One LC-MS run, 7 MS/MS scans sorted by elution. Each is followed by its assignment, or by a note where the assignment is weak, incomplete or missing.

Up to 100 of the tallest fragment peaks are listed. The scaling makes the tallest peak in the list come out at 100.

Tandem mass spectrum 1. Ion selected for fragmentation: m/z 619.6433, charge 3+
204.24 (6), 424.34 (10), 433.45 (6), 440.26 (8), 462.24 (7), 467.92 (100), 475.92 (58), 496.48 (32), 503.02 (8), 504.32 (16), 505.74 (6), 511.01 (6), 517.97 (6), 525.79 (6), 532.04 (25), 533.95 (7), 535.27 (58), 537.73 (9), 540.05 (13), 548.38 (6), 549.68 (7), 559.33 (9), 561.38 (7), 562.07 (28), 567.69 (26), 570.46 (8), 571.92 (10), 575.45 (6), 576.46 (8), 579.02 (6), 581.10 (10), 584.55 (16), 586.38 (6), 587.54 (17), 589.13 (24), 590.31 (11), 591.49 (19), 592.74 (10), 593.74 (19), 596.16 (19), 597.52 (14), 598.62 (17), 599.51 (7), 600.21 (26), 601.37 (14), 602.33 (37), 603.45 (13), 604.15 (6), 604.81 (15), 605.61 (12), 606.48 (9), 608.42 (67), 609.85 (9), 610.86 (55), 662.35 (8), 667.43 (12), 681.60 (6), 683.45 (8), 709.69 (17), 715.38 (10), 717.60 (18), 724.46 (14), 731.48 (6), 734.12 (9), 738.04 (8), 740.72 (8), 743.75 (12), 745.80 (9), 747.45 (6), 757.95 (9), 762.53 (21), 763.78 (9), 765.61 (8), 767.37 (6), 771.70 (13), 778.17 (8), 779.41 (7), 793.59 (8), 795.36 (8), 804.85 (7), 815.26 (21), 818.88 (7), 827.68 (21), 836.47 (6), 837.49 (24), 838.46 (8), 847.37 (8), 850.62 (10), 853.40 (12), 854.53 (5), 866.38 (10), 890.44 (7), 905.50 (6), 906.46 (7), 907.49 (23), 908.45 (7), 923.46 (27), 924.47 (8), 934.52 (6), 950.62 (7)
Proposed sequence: VGPP[Oxidation]GP[Oxidation]SGNAGPP[Oxidation]GPP[Oxidation]GPVGK
Certainty: 40%
Other candidates: VGP[Oxidation]P[Oxidation]GPSGNAGPP[Oxidation]GPP[Oxidation]GPVGK (confidence 15%); anything else (confidence 45%)
These differ only in where the modification sits.
Peak annotations, assuming the first: 204.24 is y2 | 570.46 is y6 | 667.43 is y7 | 724.46 is y8 | 837.49 is y9 | 934.52 is y10 | 467.92 is y10 2+ | 496.48 is y11 2+ | 532.04 is y12 2+ | 589.13 is y13 2+ | 717.60 is y16 2+ | 745.80 is y17 2+ | 424.34 is b5 | 795.36 is b9 | 866.38 is b10 | 923.46 is b11 | 462.24 is b11 2+ | 827.68 is b19 2+ | 440.26 is y5-NH3 | 838.46 is y9 iso1 | 924.47 is b11 iso1

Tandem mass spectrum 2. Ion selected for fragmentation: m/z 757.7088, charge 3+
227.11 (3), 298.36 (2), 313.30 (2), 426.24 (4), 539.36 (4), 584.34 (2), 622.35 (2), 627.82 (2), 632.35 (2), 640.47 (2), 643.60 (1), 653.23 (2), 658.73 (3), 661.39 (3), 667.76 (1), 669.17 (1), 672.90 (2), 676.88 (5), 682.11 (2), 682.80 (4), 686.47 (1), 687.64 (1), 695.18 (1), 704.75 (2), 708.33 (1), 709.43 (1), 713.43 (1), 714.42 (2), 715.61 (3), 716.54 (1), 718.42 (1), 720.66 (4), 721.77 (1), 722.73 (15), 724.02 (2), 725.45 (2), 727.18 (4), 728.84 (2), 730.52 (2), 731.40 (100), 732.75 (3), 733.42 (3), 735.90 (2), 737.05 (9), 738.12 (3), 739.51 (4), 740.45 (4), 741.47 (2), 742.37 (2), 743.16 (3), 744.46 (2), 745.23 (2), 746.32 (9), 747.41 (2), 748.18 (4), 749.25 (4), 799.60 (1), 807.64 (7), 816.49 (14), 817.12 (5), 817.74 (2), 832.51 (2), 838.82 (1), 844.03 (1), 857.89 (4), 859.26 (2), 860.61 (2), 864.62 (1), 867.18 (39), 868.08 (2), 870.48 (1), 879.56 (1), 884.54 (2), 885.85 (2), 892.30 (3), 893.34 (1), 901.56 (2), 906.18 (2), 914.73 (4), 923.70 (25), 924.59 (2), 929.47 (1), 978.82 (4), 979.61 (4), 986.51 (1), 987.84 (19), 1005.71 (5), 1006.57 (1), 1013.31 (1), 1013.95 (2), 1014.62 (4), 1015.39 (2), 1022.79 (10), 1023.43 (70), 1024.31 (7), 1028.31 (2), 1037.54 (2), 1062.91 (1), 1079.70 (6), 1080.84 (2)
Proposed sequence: ILAQITGTEH[Carbamidomethyl]LTESENDNTK
Certainty: 55%
Other candidates: ILAQITGTEHLTE[Carbamidomethyl]SENDNTK (confidence 5%); ILAQITGTE[Carbamidomethyl]HLTESENDNTK (confidence 5%); anything else (confidence 35%)
These differ only in where the modification sits.
Peak annotations, assuming the first: 720.66 is y6 | 816.49 is y14 2+ | 867.18 is y15 2+ | 923.70 is y16 2+ | 987.84 is y17 2+ | 1023.43 is y18 2+ | 1079.70 is y19 2+ | 721.77 is y6 iso1

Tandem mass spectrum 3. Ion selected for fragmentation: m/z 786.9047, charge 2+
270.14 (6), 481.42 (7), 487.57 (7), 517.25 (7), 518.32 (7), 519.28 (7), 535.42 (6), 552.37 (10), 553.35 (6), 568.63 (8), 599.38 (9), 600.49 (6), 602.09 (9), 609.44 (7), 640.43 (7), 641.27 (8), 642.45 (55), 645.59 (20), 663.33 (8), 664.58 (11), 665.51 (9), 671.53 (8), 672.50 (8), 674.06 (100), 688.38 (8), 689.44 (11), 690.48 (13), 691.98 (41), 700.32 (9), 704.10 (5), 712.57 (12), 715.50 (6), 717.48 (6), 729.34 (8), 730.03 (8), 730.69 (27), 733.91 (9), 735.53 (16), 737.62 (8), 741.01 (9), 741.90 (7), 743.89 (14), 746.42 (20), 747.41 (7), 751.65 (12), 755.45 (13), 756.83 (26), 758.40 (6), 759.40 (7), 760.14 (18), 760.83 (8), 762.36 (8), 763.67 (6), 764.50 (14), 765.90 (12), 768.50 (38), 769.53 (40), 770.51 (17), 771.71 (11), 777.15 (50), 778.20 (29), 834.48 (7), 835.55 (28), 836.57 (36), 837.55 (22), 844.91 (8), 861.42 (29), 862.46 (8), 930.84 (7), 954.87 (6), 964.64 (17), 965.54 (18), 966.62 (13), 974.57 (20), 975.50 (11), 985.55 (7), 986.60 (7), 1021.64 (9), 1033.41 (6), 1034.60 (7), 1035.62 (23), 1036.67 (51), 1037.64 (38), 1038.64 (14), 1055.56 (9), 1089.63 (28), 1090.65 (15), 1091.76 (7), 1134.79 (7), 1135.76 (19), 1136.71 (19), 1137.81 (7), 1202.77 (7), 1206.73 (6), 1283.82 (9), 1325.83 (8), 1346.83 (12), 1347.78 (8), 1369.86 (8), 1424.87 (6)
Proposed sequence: LLGSLDIDH[Carbamidomethyl]NQYK
Certainty: 50%
Other candidates: LLGSLDIDHNQYK[Carbamidomethyl] (confidence 10%); LLGSLDID[Carbamidomethyl]HNQYK (confidence 10%); anything else (confidence 30%)
These differ only in where the modification sits.
Peak annotations, assuming the first: 552.37 is y4 | 746.42 is y5 | 861.42 is y6 | 974.57 is y7 | 1089.63 is y8 | 1202.77 is y9 | 602.09 is y9 2+ | 645.59 is y10 2+ | 1346.83 is y11 | 674.06 is y11 2+ | 730.69 is y12 2+ | 599.38 is b6 | 712.57 is b7 | 1021.64 is b9 | 1135.76 is b10 | 535.42 is y4-NH3 | 729.34 is y5-NH3 | 747.41 is y5 iso1 | 862.46 is y6 iso1 | 975.50 is y7 iso1 | 1090.65 is y8 iso1 | 1347.78 is y11 iso1

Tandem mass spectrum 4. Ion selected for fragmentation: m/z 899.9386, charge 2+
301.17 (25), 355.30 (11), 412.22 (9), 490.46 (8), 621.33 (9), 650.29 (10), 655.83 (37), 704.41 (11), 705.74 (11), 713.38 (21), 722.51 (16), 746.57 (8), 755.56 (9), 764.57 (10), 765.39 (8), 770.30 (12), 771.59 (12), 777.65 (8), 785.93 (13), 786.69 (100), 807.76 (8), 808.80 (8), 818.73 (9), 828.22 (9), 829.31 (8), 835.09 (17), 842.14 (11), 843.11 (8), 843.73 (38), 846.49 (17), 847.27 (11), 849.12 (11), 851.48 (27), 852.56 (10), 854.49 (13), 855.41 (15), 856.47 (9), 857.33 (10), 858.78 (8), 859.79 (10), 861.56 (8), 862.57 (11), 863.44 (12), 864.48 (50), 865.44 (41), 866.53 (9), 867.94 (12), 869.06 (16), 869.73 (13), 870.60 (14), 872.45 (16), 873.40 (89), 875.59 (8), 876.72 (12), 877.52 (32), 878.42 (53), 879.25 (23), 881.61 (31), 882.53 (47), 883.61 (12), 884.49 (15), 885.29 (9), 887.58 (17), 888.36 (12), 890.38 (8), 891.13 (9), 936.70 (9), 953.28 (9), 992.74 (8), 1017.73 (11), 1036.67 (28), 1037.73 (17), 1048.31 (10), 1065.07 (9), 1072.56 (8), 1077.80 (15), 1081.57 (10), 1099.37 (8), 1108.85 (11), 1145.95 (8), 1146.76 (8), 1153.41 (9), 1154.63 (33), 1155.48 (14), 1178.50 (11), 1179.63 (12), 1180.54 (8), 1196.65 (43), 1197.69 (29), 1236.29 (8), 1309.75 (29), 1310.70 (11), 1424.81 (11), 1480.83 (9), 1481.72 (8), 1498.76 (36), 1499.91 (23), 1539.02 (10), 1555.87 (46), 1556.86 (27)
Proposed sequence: LNFDLC[Carbamidomethyl]K[Carbamidomethyl]ETTFEPK
Certainty: 50%
Other candidates: LNFDLC[Carbamidomethyl]KE[Carbamidomethyl]TTFEPK (confidence 25%); anything else (confidence 25%)
These differ only in where the modification sits.
Peak annotations, assuming the first: 621.33 is y5 | 722.51 is y6 | 851.48 is y7 | 1036.67 is y8 | 1196.65 is y9 | 1309.75 is y10 | 655.83 is y10 2+ | 1424.81 is y11 | 786.69 is y12 2+ | 843.73 is y13 2+ | 490.46 is b4 | 1555.87 is b12 | 355.30 is y3-H2O | 1179.63 is y9-NH3 | 777.65 is y12-H2O 2+ | 746.57 is b6-NH3 | 891.13 is p-H2O 2+ | 852.56 is y7 iso1 | 1037.73 is y8 iso1 | 1180.54 is y9-NH3 iso1 | 1197.69 is y9 iso1 | 1310.70 is y10 iso1 | 1556.86 is b12 iso1

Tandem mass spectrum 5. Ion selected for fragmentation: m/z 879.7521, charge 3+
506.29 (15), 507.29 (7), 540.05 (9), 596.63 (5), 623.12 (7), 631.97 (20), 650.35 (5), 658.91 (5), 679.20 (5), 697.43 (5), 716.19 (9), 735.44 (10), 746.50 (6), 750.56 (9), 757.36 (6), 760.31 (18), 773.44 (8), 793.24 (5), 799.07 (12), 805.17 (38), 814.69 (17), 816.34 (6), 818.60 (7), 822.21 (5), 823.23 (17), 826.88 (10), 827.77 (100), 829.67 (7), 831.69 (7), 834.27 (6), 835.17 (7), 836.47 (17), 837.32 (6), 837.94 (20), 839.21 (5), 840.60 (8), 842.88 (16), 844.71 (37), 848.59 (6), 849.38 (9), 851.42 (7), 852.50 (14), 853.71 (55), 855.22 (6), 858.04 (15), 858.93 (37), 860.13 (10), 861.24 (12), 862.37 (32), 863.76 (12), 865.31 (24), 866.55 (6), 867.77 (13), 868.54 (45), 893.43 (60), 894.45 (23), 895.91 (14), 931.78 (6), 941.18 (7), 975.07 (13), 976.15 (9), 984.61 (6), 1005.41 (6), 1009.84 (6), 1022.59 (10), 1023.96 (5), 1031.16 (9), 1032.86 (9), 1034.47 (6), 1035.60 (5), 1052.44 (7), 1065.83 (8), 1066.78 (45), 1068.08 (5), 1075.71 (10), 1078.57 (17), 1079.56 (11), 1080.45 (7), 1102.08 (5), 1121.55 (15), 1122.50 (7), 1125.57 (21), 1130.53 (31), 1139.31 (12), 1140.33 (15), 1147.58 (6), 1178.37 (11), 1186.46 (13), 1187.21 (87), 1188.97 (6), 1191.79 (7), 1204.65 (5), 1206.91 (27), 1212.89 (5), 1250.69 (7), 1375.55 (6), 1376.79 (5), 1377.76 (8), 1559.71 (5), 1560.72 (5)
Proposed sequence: HQIQSYTC[Carbamidomethyl]EIDALK[Carbamidomethyl]GTNDSLMR
Certainty: 75%
Other candidates: anything else (confidence 25%)
Peak annotations: 506.29 is y4 | 735.44 is y6 | 836.47 is y7 | 893.43 is y8 | 1078.57 is y9 | 540.05 is y9 2+ | 1191.79 is y10 | 631.97 is y11 2+ | 1377.76 is y12 | 941.18 is y16 2+ | 1022.59 is y17 2+ | 1186.46 is y20 2+ | 1250.69 is y21 2+ | 757.36 is b6 | 1147.58 is b9 | 1375.55 is b11 | 1559.71 is b13 | 1066.78 is b18 2+ | 837.32 is y7 iso1 | 894.45 is y8 iso1 | 1079.56 is y9 iso1 | 1560.72 is b13 iso1

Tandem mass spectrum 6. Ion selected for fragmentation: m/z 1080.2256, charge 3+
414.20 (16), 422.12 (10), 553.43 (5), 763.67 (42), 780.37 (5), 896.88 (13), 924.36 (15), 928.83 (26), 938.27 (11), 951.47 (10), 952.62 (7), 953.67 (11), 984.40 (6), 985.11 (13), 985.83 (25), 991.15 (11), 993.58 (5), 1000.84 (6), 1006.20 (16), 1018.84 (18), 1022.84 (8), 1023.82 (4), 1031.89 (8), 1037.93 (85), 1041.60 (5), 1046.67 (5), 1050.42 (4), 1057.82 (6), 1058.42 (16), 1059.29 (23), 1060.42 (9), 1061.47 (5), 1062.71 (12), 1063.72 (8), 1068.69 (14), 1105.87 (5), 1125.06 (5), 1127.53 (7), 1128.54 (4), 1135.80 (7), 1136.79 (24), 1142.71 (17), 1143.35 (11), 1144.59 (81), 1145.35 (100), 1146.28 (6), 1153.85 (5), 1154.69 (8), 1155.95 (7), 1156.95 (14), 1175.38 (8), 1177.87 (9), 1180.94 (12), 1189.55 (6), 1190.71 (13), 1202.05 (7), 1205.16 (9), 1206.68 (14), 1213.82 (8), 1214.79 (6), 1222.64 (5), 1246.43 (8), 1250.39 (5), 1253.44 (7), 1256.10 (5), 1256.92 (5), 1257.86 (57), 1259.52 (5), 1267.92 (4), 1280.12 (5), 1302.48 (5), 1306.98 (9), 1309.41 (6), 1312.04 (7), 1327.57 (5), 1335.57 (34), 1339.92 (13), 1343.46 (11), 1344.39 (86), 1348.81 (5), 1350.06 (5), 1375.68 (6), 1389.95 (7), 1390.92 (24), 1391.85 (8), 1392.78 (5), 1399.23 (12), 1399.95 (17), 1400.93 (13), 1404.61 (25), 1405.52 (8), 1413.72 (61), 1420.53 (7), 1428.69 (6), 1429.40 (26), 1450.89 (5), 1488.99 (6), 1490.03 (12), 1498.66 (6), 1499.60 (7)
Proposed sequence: EGPVGLP[Oxidation]GIDGRP[Oxidation]GPIGPAGPRGEAGNIGFP[Oxidation]GPK
Certainty: 30%
Other candidates: anything else (confidence 70%)
Peak annotations: 414.20 is y4 | 1037.93 is y22 2+ | 1144.59 is y24 2+ | 763.67 is y24 3+ | 1202.05 is y25 2+ | 1428.69 is y30 2+ | 553.43 is b6 | 951.47 is b10 | 1339.92 is b29 2+ | 422.12 is b5-H2O | 1413.72 is b30 2+ or b15-H2O | 952.62 is b10 iso1

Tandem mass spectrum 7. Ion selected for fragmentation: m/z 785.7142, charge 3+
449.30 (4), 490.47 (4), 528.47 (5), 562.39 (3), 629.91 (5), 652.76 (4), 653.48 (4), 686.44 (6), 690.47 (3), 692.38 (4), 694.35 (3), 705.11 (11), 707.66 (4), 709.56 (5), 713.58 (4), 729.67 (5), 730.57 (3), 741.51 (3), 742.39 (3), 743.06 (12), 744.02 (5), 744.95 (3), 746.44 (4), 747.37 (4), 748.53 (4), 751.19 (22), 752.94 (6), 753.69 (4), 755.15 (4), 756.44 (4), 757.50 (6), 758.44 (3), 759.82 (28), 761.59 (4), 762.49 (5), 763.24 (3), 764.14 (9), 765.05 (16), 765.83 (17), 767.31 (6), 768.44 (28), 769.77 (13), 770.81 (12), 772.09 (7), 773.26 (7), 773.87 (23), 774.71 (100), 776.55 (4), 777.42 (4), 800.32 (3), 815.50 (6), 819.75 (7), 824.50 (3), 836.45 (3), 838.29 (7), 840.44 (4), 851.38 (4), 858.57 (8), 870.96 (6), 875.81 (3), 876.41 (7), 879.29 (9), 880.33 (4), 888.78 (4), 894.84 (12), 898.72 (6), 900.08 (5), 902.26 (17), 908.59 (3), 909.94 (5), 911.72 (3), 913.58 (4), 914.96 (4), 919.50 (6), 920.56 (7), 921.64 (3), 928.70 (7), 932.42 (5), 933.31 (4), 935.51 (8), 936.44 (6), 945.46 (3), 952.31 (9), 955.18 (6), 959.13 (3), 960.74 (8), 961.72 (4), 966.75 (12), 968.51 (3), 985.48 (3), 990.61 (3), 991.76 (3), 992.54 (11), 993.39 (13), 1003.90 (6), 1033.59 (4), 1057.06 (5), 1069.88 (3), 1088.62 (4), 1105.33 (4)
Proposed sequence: ENKNLQEEISDLTEQLGSTGK and a sodium ion in place of a proton (+21.982 Da), position not fixed by the fragments
Certainty: 90%
Other candidates: n/a
Protein's organism: Mus musculus
Peak annotations: 449.30 is y5 | 562.39 is y6 | 690.47 is y7 | 920.56 is y9 | 1033.59 is y10 | 879.29 is y16 2+ | 992.54 is y18 2+ | 743.06 is y20 3+ | 759.82 is b13-H2O 2+ | 921.64 is y9 iso1

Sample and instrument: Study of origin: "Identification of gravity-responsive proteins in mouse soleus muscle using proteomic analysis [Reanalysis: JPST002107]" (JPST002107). Organism(s): Mus musculus. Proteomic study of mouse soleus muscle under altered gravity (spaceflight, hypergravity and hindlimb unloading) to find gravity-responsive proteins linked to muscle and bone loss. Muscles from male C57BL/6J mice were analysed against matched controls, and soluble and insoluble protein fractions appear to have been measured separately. Sample details: strain: C57BL/6J; material: soleus muscle; treatment: hindlimb unloading. The peptides result from digestion with trypsin. Spectra were acquired on LTQ Orbitrap Elite. Fragments were measured at unit resolution, so match them within 0.5 m/z.